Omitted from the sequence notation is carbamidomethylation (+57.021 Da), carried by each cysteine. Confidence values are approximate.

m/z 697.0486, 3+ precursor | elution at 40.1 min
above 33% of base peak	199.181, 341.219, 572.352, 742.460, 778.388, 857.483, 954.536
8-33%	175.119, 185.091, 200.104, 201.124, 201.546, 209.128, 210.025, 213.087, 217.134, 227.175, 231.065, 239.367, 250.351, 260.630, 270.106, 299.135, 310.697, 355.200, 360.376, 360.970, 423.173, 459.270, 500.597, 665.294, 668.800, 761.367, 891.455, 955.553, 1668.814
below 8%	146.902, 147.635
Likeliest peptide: LLENGHNLPFPDGLLINGR
ID confidence: confident
Other candidates: none close
Formula: C94H149N27O27; Monoisotopic mass: 2088.1116 Da; Intensity explained: 67%; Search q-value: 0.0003; Precursor neutral mass: 2088.124 Da; Residues the ladder does not order: E3-N7, L8-F10, G13-L14, I16-G18
Peak annotations: {"742.460": "y7", "954.536": "y9", "572.352": "y5", "199.181": "a2", "341.219": "internal LIN", "778.388": "b7", "857.483": "y8", "227.175": "b2", "270.106": "internal PDG", "459.270": "y4", "213.087": "internal PD", "423.173": "internal NGHN", "761.367": "b7-NH3", "175.119": "y1", "185.091": "internal PD-CO"}

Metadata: The sample was obtained from Glycine max. The study looks for proteins that associate with soybean isoflavone synthase 2 (GmIFS2) in stems infected with Sclerotinia sclerotiorum, to characterise the isoflavonoid metabolon linked to glyceollin biosynthesis. GmIFS2-YFP transgenic plants were pulled down with anti-GFP beads and compared with wild-type extracts spiked with recombinant YFP, with three biological replicates per group. The sample: strain: Williams 82; material: stem; genotype: GmIFS2-YFP transgenic; treatment: Sclerotinia sclerotiorum infection; extract: anti-GFP co-immunoprecipitation. The proteins underwent trypsin digestion. The data come from Q Exactive.